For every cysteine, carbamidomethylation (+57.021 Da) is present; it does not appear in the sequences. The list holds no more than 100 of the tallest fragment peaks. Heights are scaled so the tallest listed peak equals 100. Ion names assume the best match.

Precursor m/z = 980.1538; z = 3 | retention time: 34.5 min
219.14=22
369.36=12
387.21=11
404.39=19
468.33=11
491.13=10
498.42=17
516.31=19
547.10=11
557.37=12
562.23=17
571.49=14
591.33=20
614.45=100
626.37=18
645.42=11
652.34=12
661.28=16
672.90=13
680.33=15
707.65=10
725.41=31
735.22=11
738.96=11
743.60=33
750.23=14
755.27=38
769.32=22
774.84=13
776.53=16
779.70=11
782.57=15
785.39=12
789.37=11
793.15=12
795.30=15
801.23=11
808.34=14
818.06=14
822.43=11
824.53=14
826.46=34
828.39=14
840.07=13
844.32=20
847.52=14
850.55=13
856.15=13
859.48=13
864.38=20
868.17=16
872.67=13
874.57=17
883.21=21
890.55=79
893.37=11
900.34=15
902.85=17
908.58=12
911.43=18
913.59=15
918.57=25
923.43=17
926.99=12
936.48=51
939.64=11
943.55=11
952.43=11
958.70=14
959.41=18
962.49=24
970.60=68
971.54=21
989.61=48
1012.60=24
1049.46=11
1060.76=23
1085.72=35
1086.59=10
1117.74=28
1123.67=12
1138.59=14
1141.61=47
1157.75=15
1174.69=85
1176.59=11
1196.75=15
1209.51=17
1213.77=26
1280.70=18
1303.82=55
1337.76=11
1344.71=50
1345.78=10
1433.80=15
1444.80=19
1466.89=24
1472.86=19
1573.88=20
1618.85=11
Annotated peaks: y4 = 404.39; y6 +PI = 614.45; y7 +E = 743.60; y8 +F = 890.55; y9 +V = 989.61; y10 +A = 1060.76; y11 +G = 1117.74; y12 +G = 1174.69; y13 +E = 1303.82; y14 +Y = 1466.89; y18²⁺ = 926.99; b2 +FA = 219.14; b5 +LPS = 516.31; b14 = 1472.86; b16²⁺ +YE = 883.21; b17²⁺ +G = 911.43
Proposed sequence: FALPSKGQQEAGEEYEGGAVFEPITGVK (confidence 99%)
Modified residues: none | Monoisotopic mass: 2937.4396 Da | Explained intensity: 29% | Cleavages seen: 13 of 27 | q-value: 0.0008 | Observed mass: 2937.440 Da

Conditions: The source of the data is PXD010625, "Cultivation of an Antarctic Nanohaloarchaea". Sample details: run type: fraction series; organism: Candidatus Nanohaloarchaeum antarcticus with Halorubrum lacusprofundi (enrichment co-culture); material: cells (whole cell protein extract); extract: SDS-PAGE gel slice, in-gel trypsin digest; fraction: gel slice 175-315 kDa. Protein digestion was performed with trypsin. The instrument was Orbitrap Fusion Lumos. Low-resolution MS/MS; allow 0.5 m/z on fragment masses.